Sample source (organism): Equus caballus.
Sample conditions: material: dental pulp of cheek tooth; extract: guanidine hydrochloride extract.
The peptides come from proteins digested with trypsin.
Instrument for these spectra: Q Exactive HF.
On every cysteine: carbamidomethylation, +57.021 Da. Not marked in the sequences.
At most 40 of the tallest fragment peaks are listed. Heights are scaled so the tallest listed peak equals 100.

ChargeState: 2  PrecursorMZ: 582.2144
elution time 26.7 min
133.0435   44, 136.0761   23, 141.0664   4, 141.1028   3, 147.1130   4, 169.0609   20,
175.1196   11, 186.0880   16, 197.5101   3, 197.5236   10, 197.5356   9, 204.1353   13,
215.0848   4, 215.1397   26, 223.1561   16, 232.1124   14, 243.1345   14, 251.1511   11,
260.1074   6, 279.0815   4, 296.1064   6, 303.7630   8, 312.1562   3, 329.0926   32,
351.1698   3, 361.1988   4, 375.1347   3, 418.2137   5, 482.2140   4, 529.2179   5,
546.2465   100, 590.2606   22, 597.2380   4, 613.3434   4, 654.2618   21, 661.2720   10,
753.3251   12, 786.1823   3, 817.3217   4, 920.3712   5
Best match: EGCYGDMM(ox)GK (probable, 95%) or EGCYGDM(ox)MGK (unlikely, 5%)
The peaks do not settle the modification site.
Formula: C45H70N12O18S3; Calculated monoisotopic mass: 1162.4093 Da; Error: +4.2 ppm; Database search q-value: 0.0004; From protein: Versican core protein (VCAN, A0A5F5PVK6); Location: 216-225; Species: Equus caballus; Neutral mass: 1162.414 Da
Peak labels under the best match:
imm C(cam): 133.0435
imm Y: 136.0761
y1: 147.1130
b2-H2O: 169.0609
y2: 204.1353
b3-H2O: 329.0926
y3: 351.1698
y4-CH4SO: 418.2137
y4: 482.2140
y6-CH4SO: 590.2606
y5: 597.2380
y6: 654.2618
y7-CH4SO: 753.3251
y7: 817.3217